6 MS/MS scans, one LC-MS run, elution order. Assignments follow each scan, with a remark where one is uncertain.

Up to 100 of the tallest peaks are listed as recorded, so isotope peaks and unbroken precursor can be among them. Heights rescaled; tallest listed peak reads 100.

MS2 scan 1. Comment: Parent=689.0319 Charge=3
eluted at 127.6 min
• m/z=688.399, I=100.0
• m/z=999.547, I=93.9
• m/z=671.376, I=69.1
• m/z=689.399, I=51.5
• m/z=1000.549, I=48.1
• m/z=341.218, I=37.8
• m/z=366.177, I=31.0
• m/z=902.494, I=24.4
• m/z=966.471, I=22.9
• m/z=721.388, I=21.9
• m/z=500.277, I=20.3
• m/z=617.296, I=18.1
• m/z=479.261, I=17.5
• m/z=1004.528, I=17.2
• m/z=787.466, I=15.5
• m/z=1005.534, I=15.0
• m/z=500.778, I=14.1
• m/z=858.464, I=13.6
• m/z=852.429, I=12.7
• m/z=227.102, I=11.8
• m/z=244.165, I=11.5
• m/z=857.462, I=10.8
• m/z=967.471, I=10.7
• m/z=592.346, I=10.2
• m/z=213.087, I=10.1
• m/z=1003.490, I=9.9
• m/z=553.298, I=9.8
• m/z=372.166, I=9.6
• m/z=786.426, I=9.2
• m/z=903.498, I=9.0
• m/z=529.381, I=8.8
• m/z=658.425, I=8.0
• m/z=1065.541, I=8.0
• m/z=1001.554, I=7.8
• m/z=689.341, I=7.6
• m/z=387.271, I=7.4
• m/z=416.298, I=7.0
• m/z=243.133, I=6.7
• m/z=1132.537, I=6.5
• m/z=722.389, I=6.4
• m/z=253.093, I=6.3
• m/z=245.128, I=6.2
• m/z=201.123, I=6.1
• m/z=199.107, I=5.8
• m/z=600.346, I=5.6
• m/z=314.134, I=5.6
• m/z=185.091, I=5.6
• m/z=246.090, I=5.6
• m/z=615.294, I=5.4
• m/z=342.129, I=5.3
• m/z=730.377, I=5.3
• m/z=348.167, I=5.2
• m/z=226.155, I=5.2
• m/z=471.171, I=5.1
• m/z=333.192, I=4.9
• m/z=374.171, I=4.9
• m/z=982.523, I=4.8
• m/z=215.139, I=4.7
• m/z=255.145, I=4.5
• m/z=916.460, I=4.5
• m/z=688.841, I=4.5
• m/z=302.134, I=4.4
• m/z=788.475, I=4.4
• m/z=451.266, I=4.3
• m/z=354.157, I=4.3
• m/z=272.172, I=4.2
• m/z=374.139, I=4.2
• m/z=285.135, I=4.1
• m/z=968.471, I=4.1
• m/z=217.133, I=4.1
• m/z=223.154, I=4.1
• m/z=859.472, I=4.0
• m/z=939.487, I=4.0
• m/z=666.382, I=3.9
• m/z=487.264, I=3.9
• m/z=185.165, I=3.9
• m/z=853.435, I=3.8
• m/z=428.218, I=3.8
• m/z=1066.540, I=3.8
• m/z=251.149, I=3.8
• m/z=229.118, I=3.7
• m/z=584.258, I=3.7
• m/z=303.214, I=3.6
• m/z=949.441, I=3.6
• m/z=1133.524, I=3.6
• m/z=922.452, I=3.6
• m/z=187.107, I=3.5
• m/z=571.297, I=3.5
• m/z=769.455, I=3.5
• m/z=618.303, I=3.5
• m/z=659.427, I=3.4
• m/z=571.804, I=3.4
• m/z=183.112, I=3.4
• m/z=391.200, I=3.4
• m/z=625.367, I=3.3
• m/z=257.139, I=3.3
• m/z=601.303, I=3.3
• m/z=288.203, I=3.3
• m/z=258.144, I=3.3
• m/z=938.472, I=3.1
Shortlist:
1) IDHIIEMNVPDEEIIKR isolated at M+1, probability 0.99
Modified residues: none; Formula: C90H150N24O29S; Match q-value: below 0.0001; Protein: Adenylate kinase (adk, Q8KD69)
Annotated peaks: 201.123 a2, 229.118 b2, 303.214 y2, 342.129 PDE internal, 348.167 b3-H2O, 366.177 b3, 416.298 y3, 451.266 a4, 471.171 PDEE internal, 479.261 b4, 500.277 y8^2, 500.778 y8^2 13C, 529.381 y4, 584.258 PDEEI internal, 592.346 b5, 658.425 y5, 659.427 y5 13C, 721.388 b6, 722.389 b6 13C, 769.455 y6-H2O, 787.466 y6, 788.475 y6 13C, 852.429 b7, 853.435 b7 13C, 902.494 y7, 903.498 y7 13C, 938.472 a8, 949.441 b8-NH3, 966.471 b8, 967.471 b8 13C, 968.471 b8 13C2, 982.523 y8-NH3, 999.547 y8, 1000.549 y8 13C, 1001.554 y8 13C2, 1065.541 b9, 1066.540 b9 13C

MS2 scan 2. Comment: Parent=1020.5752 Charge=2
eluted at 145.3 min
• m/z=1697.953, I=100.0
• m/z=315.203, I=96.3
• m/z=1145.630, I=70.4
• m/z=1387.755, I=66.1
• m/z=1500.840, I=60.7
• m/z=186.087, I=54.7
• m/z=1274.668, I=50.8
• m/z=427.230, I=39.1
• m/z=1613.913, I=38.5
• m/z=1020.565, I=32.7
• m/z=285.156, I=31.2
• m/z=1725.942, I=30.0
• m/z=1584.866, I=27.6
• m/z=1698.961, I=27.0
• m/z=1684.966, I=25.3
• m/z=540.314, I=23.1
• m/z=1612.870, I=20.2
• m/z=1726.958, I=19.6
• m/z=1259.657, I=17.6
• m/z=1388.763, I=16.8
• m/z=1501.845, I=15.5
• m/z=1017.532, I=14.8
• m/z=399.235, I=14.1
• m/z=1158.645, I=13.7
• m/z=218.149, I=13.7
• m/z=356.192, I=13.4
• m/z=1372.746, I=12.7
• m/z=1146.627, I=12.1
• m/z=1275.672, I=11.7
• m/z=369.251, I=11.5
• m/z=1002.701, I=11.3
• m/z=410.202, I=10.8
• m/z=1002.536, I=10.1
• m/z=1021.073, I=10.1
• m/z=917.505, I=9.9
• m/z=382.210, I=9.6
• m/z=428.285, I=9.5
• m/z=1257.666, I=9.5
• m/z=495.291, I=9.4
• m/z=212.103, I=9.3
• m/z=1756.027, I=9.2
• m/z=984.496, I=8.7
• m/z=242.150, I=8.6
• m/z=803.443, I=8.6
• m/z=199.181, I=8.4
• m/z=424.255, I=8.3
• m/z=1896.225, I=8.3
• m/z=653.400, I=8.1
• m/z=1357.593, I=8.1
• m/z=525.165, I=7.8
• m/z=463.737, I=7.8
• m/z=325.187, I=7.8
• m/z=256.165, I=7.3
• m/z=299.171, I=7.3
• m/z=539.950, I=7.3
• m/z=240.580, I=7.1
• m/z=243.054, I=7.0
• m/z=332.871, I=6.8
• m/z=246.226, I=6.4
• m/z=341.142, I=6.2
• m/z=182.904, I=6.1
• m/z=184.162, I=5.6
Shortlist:
1) GQVAAIIIEPVAGNTGVIPAK with a sodium ion in place of a proton (+21.982 Da) (unlocalised), probability 0.90
Protein: Glutamate-1-semialdehyde 2,1-aminomutase (hemL, Q8KAQ7)
Annotated peaks: 186.087 b2, 218.149 y2, 242.150 VAA internal, 256.165 AAI internal, 285.156 b3, 299.171 QVA internal, 315.203 y3, 325.187 PVAG internal, 356.192 b4, 369.251 AAII internal, 399.235 a5, 410.202 b5-NH3, 427.230 b5, 428.285 y4, 540.314 b6, 653.400 b7, 917.505 b9, 1274.668 y13, 1275.672 y13 13C, 1387.755 y14, 1388.763 y14 13C, 1500.840 y15, 1501.845 y15 13C, 1584.866 a17, 1612.870 b17, 1613.913 y16, 1684.966 y17, 1697.953 a18, 1698.961 a18 13C, 1725.942 b18, 1726.958 b18 13C

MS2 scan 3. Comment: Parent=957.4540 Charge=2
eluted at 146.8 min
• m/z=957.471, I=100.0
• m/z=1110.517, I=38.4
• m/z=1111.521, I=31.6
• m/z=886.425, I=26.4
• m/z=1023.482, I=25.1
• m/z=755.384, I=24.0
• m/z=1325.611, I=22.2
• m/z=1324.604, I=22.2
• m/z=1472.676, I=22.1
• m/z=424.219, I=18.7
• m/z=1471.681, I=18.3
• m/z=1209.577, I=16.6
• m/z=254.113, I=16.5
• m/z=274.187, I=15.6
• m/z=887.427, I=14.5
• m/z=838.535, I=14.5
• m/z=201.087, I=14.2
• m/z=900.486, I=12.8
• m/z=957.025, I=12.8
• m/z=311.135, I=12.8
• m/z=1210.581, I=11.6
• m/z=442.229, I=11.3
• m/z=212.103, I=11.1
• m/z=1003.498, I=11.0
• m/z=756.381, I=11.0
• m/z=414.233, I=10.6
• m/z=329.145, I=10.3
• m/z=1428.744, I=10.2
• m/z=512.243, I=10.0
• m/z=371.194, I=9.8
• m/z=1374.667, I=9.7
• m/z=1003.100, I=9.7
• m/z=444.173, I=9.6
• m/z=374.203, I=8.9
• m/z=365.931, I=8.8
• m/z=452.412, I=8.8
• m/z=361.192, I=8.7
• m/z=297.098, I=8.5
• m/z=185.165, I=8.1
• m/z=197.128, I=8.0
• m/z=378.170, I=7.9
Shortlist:
1) EAAGLFDVSHMGNFYVR isolated at M+1, probability 0.99
Modified residues: none; Formula: C86H125N23O25S; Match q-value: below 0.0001; Protein: Aminomethyltransferase (gcvT, Q8KBJ9)
Annotated peaks: 201.087 b2, 254.113 b3-H2O, 274.187 y2, 311.135 b4-H2O, 329.145 b4, 414.233 a5, 424.219 b5-H2O, 442.229 b5, 512.243 y8^2, 755.384 y6, 756.381 y6 13C, 886.425 y7, 887.427 y7 13C, 1023.482 y8, 1110.517 y9, 1111.521 y9 13C, 1209.577 y10, 1210.581 y10 13C, 1324.604 y11, 1325.611 y11 13C, 1471.681 y12, 1472.676 y12 13C

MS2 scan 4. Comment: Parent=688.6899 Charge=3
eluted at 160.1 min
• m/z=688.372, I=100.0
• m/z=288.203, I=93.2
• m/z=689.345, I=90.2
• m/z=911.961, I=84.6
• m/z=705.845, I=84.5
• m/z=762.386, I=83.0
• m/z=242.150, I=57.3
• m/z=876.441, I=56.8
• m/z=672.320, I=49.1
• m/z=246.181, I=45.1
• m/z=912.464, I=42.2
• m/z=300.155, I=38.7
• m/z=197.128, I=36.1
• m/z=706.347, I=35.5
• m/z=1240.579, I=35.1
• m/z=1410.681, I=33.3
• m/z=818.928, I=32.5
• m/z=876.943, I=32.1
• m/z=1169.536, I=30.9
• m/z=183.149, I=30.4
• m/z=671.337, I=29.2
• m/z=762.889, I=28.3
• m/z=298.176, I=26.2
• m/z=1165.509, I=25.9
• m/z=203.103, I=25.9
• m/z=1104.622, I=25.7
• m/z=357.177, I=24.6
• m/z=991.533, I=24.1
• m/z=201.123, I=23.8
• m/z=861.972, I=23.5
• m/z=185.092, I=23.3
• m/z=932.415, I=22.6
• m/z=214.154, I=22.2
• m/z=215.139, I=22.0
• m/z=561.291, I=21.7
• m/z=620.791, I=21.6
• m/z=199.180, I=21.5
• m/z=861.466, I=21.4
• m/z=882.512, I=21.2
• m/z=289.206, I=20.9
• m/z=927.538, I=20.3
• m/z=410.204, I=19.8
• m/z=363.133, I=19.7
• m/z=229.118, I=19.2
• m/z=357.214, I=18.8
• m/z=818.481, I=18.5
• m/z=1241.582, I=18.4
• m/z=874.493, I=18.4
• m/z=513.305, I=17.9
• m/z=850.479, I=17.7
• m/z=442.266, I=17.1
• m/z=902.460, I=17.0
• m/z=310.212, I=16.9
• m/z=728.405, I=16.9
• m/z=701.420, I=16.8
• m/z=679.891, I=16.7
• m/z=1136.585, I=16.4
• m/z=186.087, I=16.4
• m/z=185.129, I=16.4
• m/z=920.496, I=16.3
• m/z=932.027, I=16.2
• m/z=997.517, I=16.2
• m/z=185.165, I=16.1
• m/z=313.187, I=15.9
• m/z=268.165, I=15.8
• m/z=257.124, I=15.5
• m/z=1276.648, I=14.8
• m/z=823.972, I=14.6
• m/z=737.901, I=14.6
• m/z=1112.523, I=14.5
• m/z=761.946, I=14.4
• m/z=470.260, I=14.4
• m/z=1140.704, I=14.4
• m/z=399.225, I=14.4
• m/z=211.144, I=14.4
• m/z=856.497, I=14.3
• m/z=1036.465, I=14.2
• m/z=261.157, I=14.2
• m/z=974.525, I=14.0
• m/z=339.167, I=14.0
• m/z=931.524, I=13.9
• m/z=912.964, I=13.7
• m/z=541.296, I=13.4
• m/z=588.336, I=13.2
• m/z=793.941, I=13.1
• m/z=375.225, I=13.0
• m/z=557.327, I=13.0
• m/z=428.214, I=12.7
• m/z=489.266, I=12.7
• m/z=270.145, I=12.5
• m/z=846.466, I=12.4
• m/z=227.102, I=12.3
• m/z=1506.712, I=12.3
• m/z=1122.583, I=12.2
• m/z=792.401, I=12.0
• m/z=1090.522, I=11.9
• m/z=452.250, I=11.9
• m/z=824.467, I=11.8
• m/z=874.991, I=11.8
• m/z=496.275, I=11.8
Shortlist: unidentified

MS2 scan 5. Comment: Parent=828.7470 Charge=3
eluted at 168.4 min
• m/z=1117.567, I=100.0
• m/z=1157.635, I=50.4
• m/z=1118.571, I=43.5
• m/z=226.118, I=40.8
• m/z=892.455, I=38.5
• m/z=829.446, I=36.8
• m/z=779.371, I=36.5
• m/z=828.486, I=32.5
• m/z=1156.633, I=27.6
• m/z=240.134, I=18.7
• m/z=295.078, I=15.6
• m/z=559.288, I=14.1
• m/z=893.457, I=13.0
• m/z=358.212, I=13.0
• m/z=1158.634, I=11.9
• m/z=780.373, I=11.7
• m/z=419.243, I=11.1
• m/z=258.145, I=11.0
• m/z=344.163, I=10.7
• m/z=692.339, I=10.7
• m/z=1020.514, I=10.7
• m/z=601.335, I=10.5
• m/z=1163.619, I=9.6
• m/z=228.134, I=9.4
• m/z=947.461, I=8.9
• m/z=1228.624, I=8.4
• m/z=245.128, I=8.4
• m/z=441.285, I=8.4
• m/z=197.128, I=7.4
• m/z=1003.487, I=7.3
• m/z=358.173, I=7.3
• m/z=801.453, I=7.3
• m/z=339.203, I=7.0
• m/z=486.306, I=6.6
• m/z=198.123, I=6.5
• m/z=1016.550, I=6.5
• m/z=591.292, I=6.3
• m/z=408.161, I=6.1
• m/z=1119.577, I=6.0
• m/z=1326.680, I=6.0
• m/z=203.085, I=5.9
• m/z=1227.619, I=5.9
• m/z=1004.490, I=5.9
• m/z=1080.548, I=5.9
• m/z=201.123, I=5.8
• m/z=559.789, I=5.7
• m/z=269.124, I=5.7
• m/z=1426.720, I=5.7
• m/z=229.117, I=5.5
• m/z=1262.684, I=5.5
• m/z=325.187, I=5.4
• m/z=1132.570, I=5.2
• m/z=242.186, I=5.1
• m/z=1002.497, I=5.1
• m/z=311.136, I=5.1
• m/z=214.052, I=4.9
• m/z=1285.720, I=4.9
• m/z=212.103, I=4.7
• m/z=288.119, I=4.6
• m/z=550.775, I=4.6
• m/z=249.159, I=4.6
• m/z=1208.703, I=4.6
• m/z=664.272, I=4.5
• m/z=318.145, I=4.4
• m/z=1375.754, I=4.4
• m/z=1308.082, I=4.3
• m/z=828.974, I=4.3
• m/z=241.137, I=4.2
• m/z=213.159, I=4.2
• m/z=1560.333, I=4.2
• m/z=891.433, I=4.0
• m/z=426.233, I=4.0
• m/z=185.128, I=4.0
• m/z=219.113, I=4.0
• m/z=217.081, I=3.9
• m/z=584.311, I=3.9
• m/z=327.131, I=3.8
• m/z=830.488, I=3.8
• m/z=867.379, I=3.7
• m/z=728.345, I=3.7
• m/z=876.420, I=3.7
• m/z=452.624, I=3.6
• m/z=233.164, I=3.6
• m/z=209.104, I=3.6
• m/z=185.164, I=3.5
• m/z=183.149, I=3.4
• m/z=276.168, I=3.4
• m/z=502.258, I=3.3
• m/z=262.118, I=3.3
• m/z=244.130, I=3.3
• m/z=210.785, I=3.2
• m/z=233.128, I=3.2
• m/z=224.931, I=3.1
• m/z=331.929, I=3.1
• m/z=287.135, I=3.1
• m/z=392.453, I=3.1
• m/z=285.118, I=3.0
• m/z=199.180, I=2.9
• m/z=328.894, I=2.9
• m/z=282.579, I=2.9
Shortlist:
1) GTQAQYISEAFGIPQISTGDMLR isolated at M+1, probability 0.90
Modified residues: none; Formula: C108H171N29O36S; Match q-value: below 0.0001; Protein: Adenylate kinase (adk, Q8KD69)
Annotated peaks: 269.124 b3-H2O, 287.135 b3, 288.119 SEA internal, 339.203 IPQ internal, 358.173 b4, 419.243 y3, 426.233 PQIS internal, 550.775 y10-NH3^2, 559.288 y10^2, 559.789 y10^2 13C, 591.292 y5, 692.339 y6, 779.371 y7, 780.373 y7 13C, 892.455 y8, 893.457 y8 13C, 1002.497 y9-H2O, 1003.487 y9-NH3, 1004.490 y9-NH3 13C, 1020.514 y9, 1117.567 y10, 1118.571 y10 13C, 1119.577 y10 13C2

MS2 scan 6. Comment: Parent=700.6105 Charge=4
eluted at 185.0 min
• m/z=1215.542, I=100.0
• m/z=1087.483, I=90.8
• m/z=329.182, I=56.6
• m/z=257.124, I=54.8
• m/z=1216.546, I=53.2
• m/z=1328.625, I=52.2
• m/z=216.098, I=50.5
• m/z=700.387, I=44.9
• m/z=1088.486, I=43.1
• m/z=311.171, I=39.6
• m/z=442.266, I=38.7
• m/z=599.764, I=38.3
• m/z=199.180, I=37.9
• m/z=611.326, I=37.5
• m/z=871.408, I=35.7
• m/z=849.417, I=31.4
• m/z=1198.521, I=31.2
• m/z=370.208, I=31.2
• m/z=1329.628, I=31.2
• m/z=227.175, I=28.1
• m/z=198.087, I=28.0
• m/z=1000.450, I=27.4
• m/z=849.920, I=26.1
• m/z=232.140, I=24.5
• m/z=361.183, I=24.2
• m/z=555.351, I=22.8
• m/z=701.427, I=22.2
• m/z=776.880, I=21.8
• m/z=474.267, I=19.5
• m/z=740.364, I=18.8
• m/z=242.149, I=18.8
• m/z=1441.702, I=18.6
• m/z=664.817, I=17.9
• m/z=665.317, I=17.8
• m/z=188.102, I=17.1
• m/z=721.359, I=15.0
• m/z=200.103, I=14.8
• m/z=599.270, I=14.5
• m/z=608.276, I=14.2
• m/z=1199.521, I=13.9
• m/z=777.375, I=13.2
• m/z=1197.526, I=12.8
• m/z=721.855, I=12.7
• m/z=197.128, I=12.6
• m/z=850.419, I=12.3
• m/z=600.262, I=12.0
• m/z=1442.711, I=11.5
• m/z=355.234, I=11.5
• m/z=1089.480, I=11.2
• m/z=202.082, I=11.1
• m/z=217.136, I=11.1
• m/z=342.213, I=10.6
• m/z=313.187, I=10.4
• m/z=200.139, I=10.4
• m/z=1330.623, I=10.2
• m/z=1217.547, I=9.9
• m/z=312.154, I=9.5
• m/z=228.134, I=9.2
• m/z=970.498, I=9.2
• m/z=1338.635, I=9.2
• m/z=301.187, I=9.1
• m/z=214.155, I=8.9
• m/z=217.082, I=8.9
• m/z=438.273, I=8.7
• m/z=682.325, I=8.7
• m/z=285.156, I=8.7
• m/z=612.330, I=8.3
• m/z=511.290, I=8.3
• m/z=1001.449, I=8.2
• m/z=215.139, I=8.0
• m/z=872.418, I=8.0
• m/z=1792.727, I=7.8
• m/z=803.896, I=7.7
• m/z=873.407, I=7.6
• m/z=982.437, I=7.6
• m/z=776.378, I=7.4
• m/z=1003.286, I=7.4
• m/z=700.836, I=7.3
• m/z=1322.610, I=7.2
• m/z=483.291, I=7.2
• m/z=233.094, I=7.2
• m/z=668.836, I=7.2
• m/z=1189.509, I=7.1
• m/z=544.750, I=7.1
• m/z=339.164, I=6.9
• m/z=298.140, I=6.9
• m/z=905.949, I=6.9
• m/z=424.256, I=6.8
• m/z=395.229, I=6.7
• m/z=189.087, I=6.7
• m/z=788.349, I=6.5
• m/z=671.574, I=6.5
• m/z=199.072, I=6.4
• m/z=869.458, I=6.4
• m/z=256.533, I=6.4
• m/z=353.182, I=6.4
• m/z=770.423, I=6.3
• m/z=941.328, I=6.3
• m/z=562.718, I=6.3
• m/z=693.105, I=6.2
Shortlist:
1) NTIIIMTSNIGAQLIQSEMEHLEGR isolated at M+1, probability 0.99
Modified residues: none; Formula: C118H200N34O40S2; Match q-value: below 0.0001; Protein: Probable chaperone protein ClpB 1 (clpB1, Q8KG79)
Annotated peaks: 188.102 a2, 189.087 TS internal, 197.128 TI-H2O internal, 198.087 b2-H2O, 199.072 b2-NH3, 199.180 II-CO internal, 200.103 AQ internal, 200.139 NI-CO internal, 202.082 SN internal, 214.155 QL-CO internal, 215.139 TI internal, 216.098 b2, 217.082 SE internal, 227.175 II internal, 228.134 NI internal, 232.140 y2, 233.094 MT internal, 242.149 QL internal, 257.124 GAQ internal, 285.156 NIG internal, 301.187 a3, 311.171 b3-H2O, 312.154 b3-NH3, 313.187 AQL internal, 329.182 b3, 355.234 QLI internal, 361.183 y3, 370.208 IGAQ internal, 424.256 b4-H2O, 442.266 b4, 474.267 y4, 483.291 QLIQ internal, 555.351 b5, 599.270 y10-H2O^2, 599.764 y10-NH3^2, 600.262 y10-NH3^2 13C, 608.276 y10^2, 611.326 y5, 612.330 y5 13C, 664.817 y11^2, 665.317 y11^2 13C, 721.359 y12^2, 721.855 y12^2 13C, 740.364 y6, 776.378 y13-H2O^2, 776.880 y13-NH3^2, 777.375 y13-NH3^2 13C, 849.417 y15^2, 849.920 y15^2 13C, 850.419 y15^2 13C2, 871.408 y7, 872.418 y7 13C, 970.498 b9-H2O, 982.437 y8-H2O, 1000.450 y8, 1001.449 y8 13C, 1087.483 y9, 1088.486 y9 13C, 1089.480 y9 13C2, 1197.526 y10-H2O, 1198.521 y10-NH3, 1199.521 y10-NH3 13C, 1215.542 y10, 1216.546 y10 13C, 1217.547 y10 13C2, 1328.625 y11, 1329.628 y11 13C, 1330.623 y11 13C2, 1441.702 y12, 1442.711 y12 13C

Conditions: Source organism: Chlorobaculum tepidum TLS. Sample details: material: whole cell lysate; time: 20 hours post incubation. Proteins were digested with trypsin. Acquired with HCD fragmentation.